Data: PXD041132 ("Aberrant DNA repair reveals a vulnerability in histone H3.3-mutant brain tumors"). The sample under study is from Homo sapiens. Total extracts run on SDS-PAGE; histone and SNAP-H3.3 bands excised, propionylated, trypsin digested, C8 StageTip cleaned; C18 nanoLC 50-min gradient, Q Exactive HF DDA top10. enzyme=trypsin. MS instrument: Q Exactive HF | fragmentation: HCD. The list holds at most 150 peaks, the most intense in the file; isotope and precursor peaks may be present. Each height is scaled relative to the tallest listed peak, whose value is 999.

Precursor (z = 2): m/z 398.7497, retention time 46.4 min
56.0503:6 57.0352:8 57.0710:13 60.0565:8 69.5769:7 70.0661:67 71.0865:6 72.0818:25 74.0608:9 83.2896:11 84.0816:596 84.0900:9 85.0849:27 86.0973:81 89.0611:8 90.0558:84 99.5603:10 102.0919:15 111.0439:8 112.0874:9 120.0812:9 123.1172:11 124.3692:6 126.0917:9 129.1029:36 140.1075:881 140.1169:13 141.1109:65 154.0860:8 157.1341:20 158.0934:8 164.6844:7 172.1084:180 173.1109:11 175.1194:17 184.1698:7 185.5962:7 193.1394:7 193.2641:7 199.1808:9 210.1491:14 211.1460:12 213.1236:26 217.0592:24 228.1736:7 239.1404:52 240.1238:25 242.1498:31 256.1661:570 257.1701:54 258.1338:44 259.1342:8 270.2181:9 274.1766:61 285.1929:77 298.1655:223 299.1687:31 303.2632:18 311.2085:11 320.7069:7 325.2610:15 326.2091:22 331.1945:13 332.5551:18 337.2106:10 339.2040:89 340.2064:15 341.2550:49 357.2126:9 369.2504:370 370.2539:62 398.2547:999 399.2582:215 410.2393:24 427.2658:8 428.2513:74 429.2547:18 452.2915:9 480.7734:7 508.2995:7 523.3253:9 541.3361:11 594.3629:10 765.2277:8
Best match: AK[+56.0262]IPGK[+56.0262]A
Estimated probability: 0.90
Next best: none
Mass error: -0.7 ppm
Matched intensity: 30%
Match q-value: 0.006
Protein: Zinc finger CCCH domain-containing protein 18 (ZC3H18, Q86VM9)
Stretches of unproven order: A1-K2
Fragment matches:
- b2, 256.1661
- b3, 369.2504
- internal PGK[+56.0262], 339.2040
- y1, 90.0558
- immonium L/I, 86.0973
- y4, 428.2513
- immonium P, 70.0661
- b3 M+1, 370.2539
- y2, 274.1766
- b2 M+1, 257.1701
- b2-NH3, 239.1404
- a3, 341.2550
- y4-H2O, 410.2393
- y4 M+1, 429.2547
- internal PGK[+56.0262] M+1, 340.2064
- y3, 331.1945
- y5, 541.3361
- b5, 523.3253
- a2, 228.1736